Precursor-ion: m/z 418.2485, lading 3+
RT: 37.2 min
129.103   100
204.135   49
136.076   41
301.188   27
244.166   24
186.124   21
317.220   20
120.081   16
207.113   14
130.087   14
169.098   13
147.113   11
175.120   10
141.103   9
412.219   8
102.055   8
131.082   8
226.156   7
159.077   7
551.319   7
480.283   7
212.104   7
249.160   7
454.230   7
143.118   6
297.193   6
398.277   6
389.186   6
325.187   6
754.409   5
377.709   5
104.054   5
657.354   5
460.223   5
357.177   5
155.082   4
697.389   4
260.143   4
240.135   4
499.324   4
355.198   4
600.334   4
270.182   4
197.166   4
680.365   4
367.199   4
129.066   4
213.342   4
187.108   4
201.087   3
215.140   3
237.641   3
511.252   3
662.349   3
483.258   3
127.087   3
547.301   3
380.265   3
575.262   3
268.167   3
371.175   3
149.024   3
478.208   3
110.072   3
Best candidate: TGVKLPGGLE[+57.0215]PK (70%) / something else (30%)
Measured neutral mass: 1251.724 Da
Ion assignments:
129.103   100 "y1-H2O"
204.135   49 "unassigned"
136.076   41 "unassigned"
301.188   27 "unassigned"
244.166   24 "y2"
186.124   21 "unassigned"
317.220   20 "unassigned"
120.081   16 "unassigned"
207.113   14 "unassigned"
130.087   14 "y1-NH3"
169.098   13 "unassigned"
147.113   11 "y1"
175.120   10 "unassigned"
141.103   9 "unassigned"
412.219   8 "y3-H2O"
102.055   8 "unassigned"
131.082   8 "a2"
226.156   7 "y2-H2O"
159.077   7 "b2"
551.319   7 "unassigned"
480.283   7 "unassigned"
212.104   7 "unassigned"
249.160   7 "unassigned"
454.230   7 "unassigned"
143.118   6 "unassigned"
297.193   6 "unassigned"
398.277   6 "unassigned"
389.186   6 "unassigned"
325.187   6 "unassigned"
754.409   5 "y7"
377.709   5 "y7 2+"
104.054   5 "unassigned"
657.354   5 "y6"
460.223   5 "unassigned"
357.177   5 "unassigned"
155.082   4 "unassigned"
697.389   4 "unassigned"
260.143   4 "unassigned"
240.135   4 "b3-H2O"
499.324   4 "b5"
355.198   4 "unassigned"
600.334   4 "y5"
270.182   4 "unassigned"
197.166   4 "unassigned"
680.365   4 "unassigned"
367.199   4 "unassigned"
129.066   4 "unassigned"
213.342   4 "unassigned"
187.108   4 "unassigned"
201.087   3 "unassigned"
215.140   3 "unassigned"
237.641   3 "unassigned"
511.252   3 "unassigned"
662.349   3 "unassigned"
483.258   3 "unassigned"
127.087   3 "unassigned"
547.301   3 "unassigned"
380.265   3 "unassigned"
575.262   3 "unassigned"
268.167   3 "unassigned"
371.175   3 "unassigned"
149.024   3 "unassigned"
478.208   3 "unassigned"
110.072   3 "unassigned"

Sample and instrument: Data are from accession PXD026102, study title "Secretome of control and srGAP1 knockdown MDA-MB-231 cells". Sampled organism(s): Homo sapiens. The study asks how knockdown of the Rho GTPase-activating protein srGAP1 changes the proteins secreted by MDA-MB-231 breast cancer cells, in relation to metastasis. Conditioned media from control and srGAP1 shRNA knockdown cells were compared by label-free proteomics, with three biological replicates each measured in technical duplicate. Experimental condition: strain: MDA-MB-231; material: conditioned medium (secretome); health: breast cancer; time: 48 h conditioning. The protein sample was treated with trypsin for digestion. Recorded on Q Exactive HF.